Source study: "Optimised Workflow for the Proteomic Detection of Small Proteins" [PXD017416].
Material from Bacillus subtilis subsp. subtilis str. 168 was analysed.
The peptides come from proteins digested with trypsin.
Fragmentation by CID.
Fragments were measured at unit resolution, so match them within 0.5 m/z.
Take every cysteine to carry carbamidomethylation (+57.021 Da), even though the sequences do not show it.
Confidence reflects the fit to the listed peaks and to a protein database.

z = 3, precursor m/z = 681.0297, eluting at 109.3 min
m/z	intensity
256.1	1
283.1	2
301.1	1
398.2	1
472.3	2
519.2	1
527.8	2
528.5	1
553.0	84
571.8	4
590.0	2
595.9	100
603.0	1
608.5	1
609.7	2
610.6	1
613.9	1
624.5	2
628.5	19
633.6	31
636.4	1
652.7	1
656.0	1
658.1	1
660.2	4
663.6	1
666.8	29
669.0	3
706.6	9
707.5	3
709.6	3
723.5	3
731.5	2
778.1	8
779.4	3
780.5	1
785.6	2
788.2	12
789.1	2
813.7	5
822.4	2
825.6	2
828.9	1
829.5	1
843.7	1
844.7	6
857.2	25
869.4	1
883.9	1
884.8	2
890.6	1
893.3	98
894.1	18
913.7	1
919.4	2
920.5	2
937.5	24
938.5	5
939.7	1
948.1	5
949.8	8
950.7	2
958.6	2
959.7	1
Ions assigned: y4 at 472.3, y9++ at 553.0, y15+++ at 571.8, y17+++ at 628.5, y11++ at 660.2, y12++ at 709.6, b7 at 723.5, y13++ at 778.1, b14++ at 785.6, y14++ at 813.7, y15++ at 857.2, b9-H2O at 919.4, b9 at 937.5, b9 isotope at 938.5, b17++ at 948.1
Sequence: (+43.01)-DGISAHVVDLRTVYPLDK
How sure: 0.80